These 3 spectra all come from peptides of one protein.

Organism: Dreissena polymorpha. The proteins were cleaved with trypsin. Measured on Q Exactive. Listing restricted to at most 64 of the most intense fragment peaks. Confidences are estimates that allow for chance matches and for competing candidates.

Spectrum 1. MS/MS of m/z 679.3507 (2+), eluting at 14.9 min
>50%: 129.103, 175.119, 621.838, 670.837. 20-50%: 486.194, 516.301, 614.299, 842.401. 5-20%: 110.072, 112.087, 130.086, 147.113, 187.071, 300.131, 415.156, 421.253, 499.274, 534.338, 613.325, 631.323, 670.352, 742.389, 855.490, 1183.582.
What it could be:
* DANNALKDANRR (0.99)
Matched peaks: imm(R-NH3) at 112.09 | y1 at 175.12 | b2 at 187.07 | ANN internal at 300.13 | b4 at 415.16 | b5 at 486.19 | y4-NH3 at 499.27 | y4 at 516.30 | y5-NH3 at 614.30 | y11++ at 621.84 | y5 at 631.32 | parent-NH3++ at 670.84 | y6-NH3 at 742.39 | b8 at 842.40 | b11 at 1183.58

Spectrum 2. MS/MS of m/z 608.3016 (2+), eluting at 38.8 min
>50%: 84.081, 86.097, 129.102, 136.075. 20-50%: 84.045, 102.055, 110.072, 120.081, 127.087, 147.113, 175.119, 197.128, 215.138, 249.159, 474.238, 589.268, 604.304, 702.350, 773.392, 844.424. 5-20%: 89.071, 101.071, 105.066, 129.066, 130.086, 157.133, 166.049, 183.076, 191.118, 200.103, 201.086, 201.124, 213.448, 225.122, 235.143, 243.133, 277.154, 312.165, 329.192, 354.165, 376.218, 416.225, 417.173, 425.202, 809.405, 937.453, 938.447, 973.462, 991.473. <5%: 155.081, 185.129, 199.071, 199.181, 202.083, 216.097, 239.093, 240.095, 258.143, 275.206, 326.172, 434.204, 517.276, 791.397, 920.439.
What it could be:
* ELEAALDNANR (0.99)
Matched peaks: imm(E-H2O) at 84.05 | imm(L/I) at 86.10 | a1 at 102.06 | y1 at 175.12 | a2 at 215.14 | b2-H2O at 225.12 | b2 at 243.13 | b3-H2O at 354.17 | b4-H2O at 425.20 | y4 at 474.24 | y5 at 589.27 | y6 at 702.35 | y7 at 773.39 | y8 at 844.42 | y9 at 973.46

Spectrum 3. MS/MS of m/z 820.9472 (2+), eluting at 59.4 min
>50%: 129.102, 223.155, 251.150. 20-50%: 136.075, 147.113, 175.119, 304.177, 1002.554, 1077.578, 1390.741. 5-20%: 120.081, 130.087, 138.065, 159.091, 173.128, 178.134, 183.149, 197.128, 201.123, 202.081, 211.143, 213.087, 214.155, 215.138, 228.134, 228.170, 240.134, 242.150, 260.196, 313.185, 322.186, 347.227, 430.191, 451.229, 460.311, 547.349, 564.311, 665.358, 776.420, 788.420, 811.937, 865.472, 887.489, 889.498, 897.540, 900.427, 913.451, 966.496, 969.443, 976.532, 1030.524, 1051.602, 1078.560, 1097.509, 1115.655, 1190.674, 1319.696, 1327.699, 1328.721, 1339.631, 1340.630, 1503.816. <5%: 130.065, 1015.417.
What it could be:
* HLAELTSINDSLSIK (0.99)
Matched peaks: y1-H2O at 129.10 | y1-NH3 at 130.09 | y1 at 147.11 | SI-CO internal at 173.13 | LT-H2O internal at 197.13 | SI internal at 201.12 | LT internal at 215.14 | a2 at 223.16 | IN internal at 228.13 | b2 at 251.15 | y2 at 260.20 | b3-H2O at 304.18 | b3 at 322.19 | y3 at 347.23 | SIND internal at 430.19 | b4 at 451.23 | y4 at 460.31 | y5 at 547.35 | b5 at 564.31 | b6 at 665.36 | y7 at 776.42 | parent-H2O++ at 811.94 | b8 at 865.47 | y8 at 889.50 | y9 at 976.53 | y10 at 1077.58 | y11 at 1190.67 | y12 at 1319.70 | y13 at 1390.74 | y14 at 1503.82

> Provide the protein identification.
Paramyosin (DPMN_112278, A0A9D4QQI0).

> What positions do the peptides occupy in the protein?
DANNALKDANRR (433-444), ELEAALDNANR (547-557), HLAELTSINDSLSIK (783-797).

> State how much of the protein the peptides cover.
38 out of 868 residues (4%).